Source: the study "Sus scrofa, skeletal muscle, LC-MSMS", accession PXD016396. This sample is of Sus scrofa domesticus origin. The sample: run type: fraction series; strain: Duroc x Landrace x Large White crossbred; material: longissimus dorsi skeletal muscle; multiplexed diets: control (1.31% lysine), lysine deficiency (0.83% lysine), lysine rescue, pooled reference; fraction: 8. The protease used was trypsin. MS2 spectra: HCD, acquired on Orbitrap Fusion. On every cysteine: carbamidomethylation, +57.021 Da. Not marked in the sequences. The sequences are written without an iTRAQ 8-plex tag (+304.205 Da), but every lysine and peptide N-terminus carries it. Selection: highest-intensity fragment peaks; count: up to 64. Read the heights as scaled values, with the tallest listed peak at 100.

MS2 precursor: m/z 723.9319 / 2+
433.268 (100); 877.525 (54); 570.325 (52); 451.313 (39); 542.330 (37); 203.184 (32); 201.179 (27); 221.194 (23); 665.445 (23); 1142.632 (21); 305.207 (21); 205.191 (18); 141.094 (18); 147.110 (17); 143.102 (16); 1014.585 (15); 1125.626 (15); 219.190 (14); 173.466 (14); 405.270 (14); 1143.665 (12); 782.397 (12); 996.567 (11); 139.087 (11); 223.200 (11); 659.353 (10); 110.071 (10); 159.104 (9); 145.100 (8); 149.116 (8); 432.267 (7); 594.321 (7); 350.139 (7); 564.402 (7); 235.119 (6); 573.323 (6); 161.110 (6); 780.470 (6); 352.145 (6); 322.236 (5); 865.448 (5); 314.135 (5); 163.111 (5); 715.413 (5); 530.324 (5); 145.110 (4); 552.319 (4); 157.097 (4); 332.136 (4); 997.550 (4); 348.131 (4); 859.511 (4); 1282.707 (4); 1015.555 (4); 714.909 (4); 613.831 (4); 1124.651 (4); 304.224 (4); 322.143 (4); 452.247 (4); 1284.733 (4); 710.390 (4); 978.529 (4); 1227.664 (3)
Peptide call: QHPDTLK
Confidence: about even
Other possibilities: QHPDTIK (about even)
I/L variants: identical fragment masses.
Annotated peaks under the best match: y1 451.313 | y2 564.402 | y3 665.445 | y4 780.470 | y5 877.525 | y6 1014.585 | b1 433.268 | b2 570.325 | b4 782.397 | y5-H2O 859.511 | y6-H2O 996.567 | y6-NH3 997.550 | b2-H2O 552.319 | b5-H2O 865.448 | b6-H2O 978.529 | a1 405.270 | a2 542.330 | parent-H2O^2 714.909 | parent-NH3^2 715.413 | int. HP 235.119 | immonium H 110.071